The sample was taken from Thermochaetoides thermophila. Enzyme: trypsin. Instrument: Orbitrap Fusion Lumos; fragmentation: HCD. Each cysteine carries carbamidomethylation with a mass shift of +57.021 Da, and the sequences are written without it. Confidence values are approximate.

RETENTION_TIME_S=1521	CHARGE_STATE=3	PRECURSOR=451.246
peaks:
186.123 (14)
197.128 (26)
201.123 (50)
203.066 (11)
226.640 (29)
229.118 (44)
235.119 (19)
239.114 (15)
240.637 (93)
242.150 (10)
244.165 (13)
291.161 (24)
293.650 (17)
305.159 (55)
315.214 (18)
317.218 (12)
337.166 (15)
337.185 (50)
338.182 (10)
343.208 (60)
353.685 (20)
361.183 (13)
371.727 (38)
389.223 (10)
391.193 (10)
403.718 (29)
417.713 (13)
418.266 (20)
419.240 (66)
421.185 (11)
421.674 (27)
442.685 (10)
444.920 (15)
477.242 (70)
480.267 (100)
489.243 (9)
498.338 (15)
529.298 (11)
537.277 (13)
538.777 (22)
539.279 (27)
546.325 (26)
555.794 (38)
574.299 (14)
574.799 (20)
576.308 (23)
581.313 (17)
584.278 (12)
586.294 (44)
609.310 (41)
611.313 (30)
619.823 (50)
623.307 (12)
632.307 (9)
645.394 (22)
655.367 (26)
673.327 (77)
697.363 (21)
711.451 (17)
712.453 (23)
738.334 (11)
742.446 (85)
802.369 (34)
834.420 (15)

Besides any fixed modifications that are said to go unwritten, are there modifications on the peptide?
None.

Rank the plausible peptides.
IQSRPDHVPFR [99%]

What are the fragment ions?
242.15 b2; 305.16 y2-NH3; 417.71 b7++; 419.24 y3; 555.79 y9++; 611.31 y10-NH3++; 619.82 y10++; 655.37 y5; 697.36 b6; 834.42 b7
Apparently also in the isolation window: RSVHEPVQTGLK, 3+, precursor 450.92. Ions: 317.22 y3; 343.21 b3; 418.27 y4; 480.27 b4; 546.33 y5; 609.31 b5; 645.39 y6; 742.45 y7